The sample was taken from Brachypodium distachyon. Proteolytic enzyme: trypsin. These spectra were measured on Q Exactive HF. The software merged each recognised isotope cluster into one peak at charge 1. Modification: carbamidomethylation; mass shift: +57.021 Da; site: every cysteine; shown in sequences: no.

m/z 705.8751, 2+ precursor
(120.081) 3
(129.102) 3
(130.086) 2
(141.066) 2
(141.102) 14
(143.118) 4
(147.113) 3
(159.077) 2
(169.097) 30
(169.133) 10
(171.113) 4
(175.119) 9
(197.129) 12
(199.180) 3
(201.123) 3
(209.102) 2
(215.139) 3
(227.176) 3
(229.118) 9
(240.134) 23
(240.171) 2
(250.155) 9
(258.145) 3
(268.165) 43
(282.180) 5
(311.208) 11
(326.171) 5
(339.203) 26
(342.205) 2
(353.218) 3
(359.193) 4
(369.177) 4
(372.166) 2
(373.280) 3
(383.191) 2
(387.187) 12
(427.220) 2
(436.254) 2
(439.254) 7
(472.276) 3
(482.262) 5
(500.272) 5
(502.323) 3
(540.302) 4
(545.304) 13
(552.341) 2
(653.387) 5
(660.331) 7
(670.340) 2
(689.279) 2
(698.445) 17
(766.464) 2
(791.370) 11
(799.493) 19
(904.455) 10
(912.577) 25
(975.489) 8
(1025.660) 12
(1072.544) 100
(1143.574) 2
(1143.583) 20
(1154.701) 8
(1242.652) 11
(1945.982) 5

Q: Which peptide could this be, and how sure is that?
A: APVAPALMDAAVER (0.99)

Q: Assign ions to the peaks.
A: {"175.119": "y1", "545.304": "y5", "660.331": "y6", "791.370": "y7", "904.455": "y8", "975.489": "y9", "1072.544": "y10", "1143.583": "y11", "1242.652": "y12", "169.097": "b2", "268.165": "b3", "339.203": "b4", "436.254": "b5", "387.187": "y7-H2O^2", "250.155": "b3-H2O", "141.102": "a2", "240.171": "a3", "311.208": "a4", "143.118": "internal VA-CO", "169.133": "internal PV-CO", "171.113": "internal VA", "197.129": "internal PV", "201.123": "internal VE-CO", "229.118": "internal VE", "240.134": "internal APA", "282.180": "internal PAL", "353.218": "internal APAL"}

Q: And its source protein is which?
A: Carbonic anhydrase (LOC100834303, A0A0Q3ISW1), residues 49 to 62.

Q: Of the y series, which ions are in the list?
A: y1, y5, y6, y7, y8, y9, y10, y11 and y12.

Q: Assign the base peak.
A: The identity of the m/z 1072.544 peak is y10: the last 10 residues (PALMDAAVER), charge 1+.